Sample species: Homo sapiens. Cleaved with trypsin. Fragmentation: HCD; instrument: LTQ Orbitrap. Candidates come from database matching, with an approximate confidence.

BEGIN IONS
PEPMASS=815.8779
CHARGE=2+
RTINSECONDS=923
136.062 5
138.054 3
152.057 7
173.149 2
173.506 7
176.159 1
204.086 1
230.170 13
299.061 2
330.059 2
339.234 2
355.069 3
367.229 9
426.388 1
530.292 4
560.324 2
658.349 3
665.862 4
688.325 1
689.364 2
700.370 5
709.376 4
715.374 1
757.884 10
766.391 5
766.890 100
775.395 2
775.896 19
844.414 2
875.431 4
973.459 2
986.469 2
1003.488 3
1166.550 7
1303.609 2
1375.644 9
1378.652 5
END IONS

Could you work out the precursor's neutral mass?
1629.741 Da. Working: subtract the proton mass 1.00728 from the m/z, then multiply by 2.

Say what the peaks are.
b_1 at 367.229, b_2 at 530.292, b_3 at 658.349, b_4 at 715.374, b_5 at 844.414, b_6 at 973.459, b_7++ at 665.862, y_3-H3PO4 at 560.324, y_4-H3PO4 at 689.364, y_6-H3PO4 at 875.431, y_7-H3PO4 at 1003.488, y_8-H3PO4 at 1166.550, b_8-H3PO4++ at 700.370, a_1 at 339.234, precursor-H3PO4++ at 766.890, intact tag at 230.170

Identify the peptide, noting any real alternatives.
(+229.16)-HYQGEEK(+229.16)S(+79.97)D (confidence 99%)

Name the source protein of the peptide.
General transcription factor IIF subunit 2 (GTF2F2, P13984), residues 241 to 249.

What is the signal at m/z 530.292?
The signal at m/z 530.292 is annotated b_2: the first 2 residues (HY), charge 1+.